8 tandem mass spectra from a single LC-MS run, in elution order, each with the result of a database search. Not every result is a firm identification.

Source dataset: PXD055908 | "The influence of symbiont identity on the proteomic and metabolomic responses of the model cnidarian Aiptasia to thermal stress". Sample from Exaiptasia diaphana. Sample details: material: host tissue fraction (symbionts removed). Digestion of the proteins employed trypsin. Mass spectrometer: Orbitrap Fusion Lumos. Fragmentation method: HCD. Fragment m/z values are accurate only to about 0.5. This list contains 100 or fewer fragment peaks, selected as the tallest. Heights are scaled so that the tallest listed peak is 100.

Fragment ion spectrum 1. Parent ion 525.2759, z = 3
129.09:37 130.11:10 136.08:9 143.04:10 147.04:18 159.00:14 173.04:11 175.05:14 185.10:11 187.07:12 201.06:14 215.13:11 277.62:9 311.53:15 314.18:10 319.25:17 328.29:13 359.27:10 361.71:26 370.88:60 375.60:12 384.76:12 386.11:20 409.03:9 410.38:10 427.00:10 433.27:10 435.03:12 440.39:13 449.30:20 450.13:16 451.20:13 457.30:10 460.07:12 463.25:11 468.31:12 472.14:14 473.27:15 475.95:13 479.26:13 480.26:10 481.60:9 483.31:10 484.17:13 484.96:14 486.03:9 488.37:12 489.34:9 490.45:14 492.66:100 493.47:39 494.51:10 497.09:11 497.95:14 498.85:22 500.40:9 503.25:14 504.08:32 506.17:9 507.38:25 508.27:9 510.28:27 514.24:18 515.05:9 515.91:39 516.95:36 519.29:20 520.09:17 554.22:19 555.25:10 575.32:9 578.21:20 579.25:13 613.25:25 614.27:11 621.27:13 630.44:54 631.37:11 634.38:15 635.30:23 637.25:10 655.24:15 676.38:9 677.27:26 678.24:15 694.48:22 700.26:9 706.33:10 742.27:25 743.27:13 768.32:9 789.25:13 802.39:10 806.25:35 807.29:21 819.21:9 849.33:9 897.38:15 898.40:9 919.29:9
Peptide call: RKPD[Carbamidomethyl]TIEVQQM[Oxidation]R (confidence 0.50) / [Carbamidomethyl]-RKPDTIEVQQM[Oxidation]R (confidence 0.15)
The fragments leave the site open.
Fragment matches under the best match: a1 (129.09), y1 (175.05), b6++ (384.76), b7++ (449.30), b8++ (498.85), b4 (554.22), y4 (578.21), b5 (655.24), y5 (677.27), y5 iso1 (678.24), b11++ or y11-H2O++ (700.26), b6 (768.32), y6 (806.25), y6 iso1 (807.29), b7 (897.38), b7 iso1 (898.40), y7 (919.29)

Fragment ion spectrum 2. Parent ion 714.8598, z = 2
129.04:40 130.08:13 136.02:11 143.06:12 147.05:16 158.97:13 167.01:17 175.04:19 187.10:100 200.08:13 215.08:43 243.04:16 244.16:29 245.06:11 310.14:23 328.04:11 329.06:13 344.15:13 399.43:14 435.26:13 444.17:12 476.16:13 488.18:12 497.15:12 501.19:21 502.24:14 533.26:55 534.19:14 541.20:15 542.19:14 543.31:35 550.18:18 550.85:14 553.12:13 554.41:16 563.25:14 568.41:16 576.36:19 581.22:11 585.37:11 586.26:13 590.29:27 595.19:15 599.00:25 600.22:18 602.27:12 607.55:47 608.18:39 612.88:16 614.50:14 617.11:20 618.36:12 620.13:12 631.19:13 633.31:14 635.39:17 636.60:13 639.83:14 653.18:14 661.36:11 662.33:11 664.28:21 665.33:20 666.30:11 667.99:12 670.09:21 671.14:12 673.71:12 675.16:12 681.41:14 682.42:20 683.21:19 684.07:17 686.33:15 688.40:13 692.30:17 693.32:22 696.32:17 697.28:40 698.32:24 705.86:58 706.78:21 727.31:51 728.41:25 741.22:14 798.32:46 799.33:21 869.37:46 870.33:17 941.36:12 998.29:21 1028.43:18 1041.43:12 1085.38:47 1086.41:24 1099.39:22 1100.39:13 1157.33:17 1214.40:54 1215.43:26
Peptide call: none found

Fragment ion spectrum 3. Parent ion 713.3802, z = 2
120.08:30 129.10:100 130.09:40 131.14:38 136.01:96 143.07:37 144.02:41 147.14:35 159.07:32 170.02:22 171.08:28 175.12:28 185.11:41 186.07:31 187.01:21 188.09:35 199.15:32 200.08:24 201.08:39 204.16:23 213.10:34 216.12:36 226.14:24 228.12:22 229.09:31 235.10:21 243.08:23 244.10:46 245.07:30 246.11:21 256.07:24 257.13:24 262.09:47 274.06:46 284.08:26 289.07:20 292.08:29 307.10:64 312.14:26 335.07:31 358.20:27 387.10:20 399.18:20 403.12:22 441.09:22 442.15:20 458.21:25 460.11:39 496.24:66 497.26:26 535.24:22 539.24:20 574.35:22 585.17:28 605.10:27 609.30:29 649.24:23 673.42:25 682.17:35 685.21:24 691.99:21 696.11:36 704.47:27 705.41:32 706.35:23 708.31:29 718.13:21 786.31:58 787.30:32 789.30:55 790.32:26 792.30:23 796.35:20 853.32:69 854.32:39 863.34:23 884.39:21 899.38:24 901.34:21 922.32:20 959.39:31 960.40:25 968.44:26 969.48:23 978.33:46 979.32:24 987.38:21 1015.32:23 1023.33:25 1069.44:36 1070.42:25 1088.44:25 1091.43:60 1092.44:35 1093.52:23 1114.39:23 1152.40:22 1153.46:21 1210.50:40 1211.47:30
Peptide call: [Carbamidomethyl]-SAGGGAFLVLPHDK (confidence 0.60)
Fragment matches: imm. F (120.08), y1-H2O (129.10), y1 (147.14), a2 (188.09), b2 (216.12), y2 (262.09), b4-H2O (312.14), b5 (387.10), y3 (399.18), b6 (458.21), y4 (496.24), y4 iso1 (497.26), y5 (609.30), parent-H2O++ (704.47), y6 (708.31), y8 (968.44), y12 (1210.50), y12 iso1 (1211.47)

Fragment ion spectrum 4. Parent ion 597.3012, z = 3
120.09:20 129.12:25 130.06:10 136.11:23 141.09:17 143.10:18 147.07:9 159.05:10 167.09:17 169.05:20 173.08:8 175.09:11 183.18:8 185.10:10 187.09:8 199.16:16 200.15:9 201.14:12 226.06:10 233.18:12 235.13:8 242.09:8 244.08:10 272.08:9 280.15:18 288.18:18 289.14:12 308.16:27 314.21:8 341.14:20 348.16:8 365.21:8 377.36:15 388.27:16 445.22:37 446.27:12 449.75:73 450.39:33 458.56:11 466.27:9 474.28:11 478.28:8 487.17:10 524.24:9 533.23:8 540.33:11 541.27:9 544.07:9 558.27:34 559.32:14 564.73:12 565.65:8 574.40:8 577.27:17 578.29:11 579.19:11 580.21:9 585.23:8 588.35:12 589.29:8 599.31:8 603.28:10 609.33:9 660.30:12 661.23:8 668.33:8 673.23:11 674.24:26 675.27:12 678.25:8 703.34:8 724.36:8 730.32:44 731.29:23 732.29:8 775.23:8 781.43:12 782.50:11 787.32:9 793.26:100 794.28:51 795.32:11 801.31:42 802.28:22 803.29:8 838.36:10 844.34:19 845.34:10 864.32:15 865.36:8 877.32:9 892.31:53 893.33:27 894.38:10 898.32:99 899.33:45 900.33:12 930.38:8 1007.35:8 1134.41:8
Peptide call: H[Carbamidomethyl]IGPDTDVPAGDIGVGGR (confidence 0.40) / [Carbamidomethyl]-HIGPDTDVPAGDIGVGGR (confidence 0.30)
The fragments leave the site open.
Fragment matches under the best match: y1 (175.09), b3++ (183.18), y3-NH3 (272.08), b2 (308.16), b3 (365.21), y4 or b7-H2O++ (388.27), y5 (445.22), y5 iso1 (446.27), y10++ (449.75), y6 (558.27), b5 (577.27), y7 or b13++ (673.23), b6 (678.25), y8 (730.32), y8 iso1 (731.29), b7-H2O (775.23), b7 (793.26), b7 iso1 (794.28), y9 (801.31), y9 iso1 (802.28), a8 (864.32), b8 (892.31), b8 iso1 (893.33), y10 (898.32), y10 iso1 (899.33)

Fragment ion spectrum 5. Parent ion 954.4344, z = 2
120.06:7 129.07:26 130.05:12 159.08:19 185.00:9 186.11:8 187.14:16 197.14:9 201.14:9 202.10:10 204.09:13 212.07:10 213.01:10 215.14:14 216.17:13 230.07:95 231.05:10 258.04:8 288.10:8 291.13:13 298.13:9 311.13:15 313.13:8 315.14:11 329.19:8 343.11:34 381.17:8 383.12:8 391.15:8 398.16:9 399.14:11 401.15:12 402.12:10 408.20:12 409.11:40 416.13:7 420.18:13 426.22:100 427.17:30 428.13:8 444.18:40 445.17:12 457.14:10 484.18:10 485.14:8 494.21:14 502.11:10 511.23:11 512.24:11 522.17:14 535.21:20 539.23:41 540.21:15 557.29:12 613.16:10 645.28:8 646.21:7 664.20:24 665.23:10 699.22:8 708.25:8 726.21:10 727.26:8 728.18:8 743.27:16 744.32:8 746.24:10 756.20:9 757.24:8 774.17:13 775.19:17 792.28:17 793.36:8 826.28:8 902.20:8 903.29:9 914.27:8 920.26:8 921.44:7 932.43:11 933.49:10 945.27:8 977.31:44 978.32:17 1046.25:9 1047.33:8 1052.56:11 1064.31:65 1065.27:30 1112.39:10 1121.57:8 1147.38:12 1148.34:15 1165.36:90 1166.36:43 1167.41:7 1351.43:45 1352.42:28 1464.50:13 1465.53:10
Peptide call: no peptide assigned

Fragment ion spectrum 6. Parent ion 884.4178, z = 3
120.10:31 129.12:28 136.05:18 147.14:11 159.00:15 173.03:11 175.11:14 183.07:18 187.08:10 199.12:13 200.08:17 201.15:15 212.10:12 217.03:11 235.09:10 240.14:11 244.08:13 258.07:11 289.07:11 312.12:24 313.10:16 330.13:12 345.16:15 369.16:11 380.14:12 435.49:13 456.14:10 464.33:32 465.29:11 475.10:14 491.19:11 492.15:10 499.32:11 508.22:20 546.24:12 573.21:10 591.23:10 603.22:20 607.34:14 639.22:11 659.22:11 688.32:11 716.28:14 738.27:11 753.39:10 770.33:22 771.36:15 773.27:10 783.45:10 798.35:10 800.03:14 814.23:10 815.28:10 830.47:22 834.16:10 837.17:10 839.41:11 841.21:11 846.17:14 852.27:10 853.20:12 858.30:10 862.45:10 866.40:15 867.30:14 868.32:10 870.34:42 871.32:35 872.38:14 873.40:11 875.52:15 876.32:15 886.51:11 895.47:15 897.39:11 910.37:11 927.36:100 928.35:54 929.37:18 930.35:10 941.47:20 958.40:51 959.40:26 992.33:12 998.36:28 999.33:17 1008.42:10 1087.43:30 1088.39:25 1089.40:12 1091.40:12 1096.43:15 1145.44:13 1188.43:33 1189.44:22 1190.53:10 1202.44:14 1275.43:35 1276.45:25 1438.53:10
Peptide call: EKYGIDATNVGDEGGFAPNIQE[Carbamidomethyl]NR (confidence 0.55) / EKYGIDATNVGDE[Carbamidomethyl]GGFAPNIQENR (confidence 0.10) / EKYGIDATNVGD[Carbamidomethyl]EGGFAPNIQENR (confidence 0.10)
The fragments leave the site open.
Fragment matches under the best match: imm. F (120.10), imm. Y (136.05), y1 (175.11), b2 (258.07), y2 (289.07), y7++ (464.33), y3 (475.10), b10++ (546.24), b5-H2O or y9++ (573.21), b5 (591.23), y4 (603.22), y5 (716.28), y6 or y15++ (830.47), y7-NH3 (910.37), y7 (927.36), y7 iso1 (928.35), b9 (992.33), y8 (998.36), y8 iso1 (999.33), y20++ (1087.43), b10 (1091.40), y9 (1145.44), y22-H2O++ (1188.43), y10 (1202.44)

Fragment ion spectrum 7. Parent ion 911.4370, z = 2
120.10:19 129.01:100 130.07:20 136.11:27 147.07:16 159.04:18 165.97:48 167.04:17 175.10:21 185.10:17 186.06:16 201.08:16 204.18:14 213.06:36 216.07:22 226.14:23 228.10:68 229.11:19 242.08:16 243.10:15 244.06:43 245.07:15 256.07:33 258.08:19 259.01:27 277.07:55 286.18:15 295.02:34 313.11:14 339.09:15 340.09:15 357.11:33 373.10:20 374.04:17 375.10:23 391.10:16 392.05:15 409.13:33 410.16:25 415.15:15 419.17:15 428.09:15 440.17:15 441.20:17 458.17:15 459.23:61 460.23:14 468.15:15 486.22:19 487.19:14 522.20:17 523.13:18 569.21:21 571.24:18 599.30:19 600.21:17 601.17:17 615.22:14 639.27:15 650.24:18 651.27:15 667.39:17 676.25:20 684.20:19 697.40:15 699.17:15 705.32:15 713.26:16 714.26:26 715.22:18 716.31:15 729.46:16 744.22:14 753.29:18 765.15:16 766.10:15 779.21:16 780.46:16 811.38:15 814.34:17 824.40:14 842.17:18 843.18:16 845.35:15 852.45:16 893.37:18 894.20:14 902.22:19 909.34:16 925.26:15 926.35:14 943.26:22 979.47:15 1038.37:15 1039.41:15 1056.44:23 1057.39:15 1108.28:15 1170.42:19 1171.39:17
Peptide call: VKEELDQTLNELNEM[Oxidation] as its M+1 isotope (confidence 0.99)
Explained intensity: 22%
Fragment matches: y1 (165.97), b2 (228.10), y2 (295.02), b3-H2O (339.09), b3 (357.11), y3 (409.13), a4 (458.17), b4-H2O (468.15), b4 (486.22), y4 (522.20), a5 (571.24), b5 (599.30), b6 (714.26), y6 (765.15), y8 (979.47), b9 (1056.44), b9 iso1 (1057.39), b10 (1170.42), b10 iso1 (1171.39)

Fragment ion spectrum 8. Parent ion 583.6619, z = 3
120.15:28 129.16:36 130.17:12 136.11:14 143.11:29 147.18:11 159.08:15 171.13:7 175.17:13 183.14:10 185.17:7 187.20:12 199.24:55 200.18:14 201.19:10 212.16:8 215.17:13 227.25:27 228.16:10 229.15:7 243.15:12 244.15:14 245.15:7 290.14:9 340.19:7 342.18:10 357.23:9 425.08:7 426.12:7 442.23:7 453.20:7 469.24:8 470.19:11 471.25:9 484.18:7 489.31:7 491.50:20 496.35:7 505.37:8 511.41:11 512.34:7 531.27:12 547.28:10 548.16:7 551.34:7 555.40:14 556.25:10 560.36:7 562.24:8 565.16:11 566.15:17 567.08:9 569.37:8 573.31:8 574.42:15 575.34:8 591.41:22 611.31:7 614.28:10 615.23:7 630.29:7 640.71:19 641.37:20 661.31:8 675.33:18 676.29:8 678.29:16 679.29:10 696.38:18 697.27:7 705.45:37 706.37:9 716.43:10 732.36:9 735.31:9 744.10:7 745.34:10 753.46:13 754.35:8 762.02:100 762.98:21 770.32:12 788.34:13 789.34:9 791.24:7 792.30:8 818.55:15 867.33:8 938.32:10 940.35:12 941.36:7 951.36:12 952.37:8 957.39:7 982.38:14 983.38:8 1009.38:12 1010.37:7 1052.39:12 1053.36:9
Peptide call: LILEVAQH[Carbamidomethyl]LGENTVR (confidence 0.70)
Fragment matches: y1 (175.17), a2 (199.24), b2 (227.25), b3 (340.19), y3-H2O (357.23), b4 (469.24), y4 (489.31), y10++ (591.41), y11++ (640.71), y6 (675.33), y6 iso1 (676.29), y12++ (705.45), y13++ (762.02), y7 (788.34), y7 iso1 (789.34), y14++ (818.55), y8 (982.38), y8 iso1 (983.38)